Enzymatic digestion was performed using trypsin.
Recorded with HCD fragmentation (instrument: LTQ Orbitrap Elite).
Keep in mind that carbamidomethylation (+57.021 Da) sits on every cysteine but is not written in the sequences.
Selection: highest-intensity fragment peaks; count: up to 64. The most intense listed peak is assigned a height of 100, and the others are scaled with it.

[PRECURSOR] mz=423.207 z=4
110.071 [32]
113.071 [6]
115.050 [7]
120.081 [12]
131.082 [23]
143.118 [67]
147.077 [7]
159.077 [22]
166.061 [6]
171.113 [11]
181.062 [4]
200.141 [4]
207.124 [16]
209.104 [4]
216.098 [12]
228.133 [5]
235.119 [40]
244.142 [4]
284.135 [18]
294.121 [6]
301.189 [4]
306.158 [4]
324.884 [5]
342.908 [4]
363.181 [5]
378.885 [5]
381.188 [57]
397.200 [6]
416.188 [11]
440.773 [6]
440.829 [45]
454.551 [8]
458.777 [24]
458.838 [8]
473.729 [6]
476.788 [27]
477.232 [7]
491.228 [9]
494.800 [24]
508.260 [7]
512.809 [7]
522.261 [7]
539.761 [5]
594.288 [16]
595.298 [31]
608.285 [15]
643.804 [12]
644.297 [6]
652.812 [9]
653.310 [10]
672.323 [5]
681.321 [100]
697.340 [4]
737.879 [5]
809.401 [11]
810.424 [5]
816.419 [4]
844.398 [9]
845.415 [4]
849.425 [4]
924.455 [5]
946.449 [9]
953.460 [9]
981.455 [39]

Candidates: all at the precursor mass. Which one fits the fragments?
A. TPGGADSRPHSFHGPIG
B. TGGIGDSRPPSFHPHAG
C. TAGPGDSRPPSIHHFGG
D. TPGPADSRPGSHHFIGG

Choice B, TGGIGDSRPPSFHPHAG. Matched b and y ions by option: 0 for A, 12 for B, 0 for C and 0 for D.

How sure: very strong
Fragment annotation:
m/z 110.071: H immonium
m/z 115.050: int(GG)
m/z 120.081: F immonium
m/z 131.082: a2
m/z 143.118: int(GI-CO)
m/z 147.077: y2
m/z 159.077: b2
m/z 171.113: int(GI)
m/z 207.124: int(HP-CO)
m/z 209.104: int(HA)
m/z 216.098: b3
m/z 228.133: int(GGI)
m/z 235.119: int(HP)
m/z 244.142: int(SR)
m/z 284.135: y3
m/z 306.158: int(PHA)
m/z 381.188: y4
m/z 397.200: y11^3
m/z 416.188: int(GDSR)
m/z 454.551: y13^3
m/z 473.729: y9^2
m/z 595.298: y11^2
m/z 643.804: y12-H2O^2
m/z 644.297: y12-NH3^2
m/z 652.812: y12^2
m/z 653.310: y12^2+i
m/z 672.323: y13-H2O^2
m/z 681.321: y13^2
m/z 946.449: y9